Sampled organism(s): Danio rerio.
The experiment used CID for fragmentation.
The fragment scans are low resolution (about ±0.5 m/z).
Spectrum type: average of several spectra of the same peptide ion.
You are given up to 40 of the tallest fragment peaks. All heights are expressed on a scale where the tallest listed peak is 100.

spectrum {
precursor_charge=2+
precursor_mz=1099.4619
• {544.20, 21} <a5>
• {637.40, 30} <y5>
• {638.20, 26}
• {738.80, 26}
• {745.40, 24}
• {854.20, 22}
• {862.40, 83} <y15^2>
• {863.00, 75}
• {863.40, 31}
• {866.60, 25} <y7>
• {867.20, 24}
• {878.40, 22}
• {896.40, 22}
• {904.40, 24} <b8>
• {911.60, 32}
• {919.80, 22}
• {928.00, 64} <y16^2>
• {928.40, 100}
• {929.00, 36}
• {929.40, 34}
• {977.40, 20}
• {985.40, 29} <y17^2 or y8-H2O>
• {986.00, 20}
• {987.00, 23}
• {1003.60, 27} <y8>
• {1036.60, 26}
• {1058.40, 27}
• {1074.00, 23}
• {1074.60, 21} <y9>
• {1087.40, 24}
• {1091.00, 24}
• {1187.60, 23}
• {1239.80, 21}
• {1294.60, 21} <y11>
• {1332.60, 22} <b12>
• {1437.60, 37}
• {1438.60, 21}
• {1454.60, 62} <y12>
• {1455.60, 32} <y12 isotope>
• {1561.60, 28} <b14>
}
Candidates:
- VEDMPGDC(cam)GYAHNDEFITK (0.99)
Mods: carbamidomethylation on C8
Theoretical neutral mass: 2196.9092 Da
Matched intensity: 38%
Backbone bonds with an ion: 8 of 18
Order not shown by the fragments: V1-D3, P5-D7, G9-Y10, N13-D14, E15-K19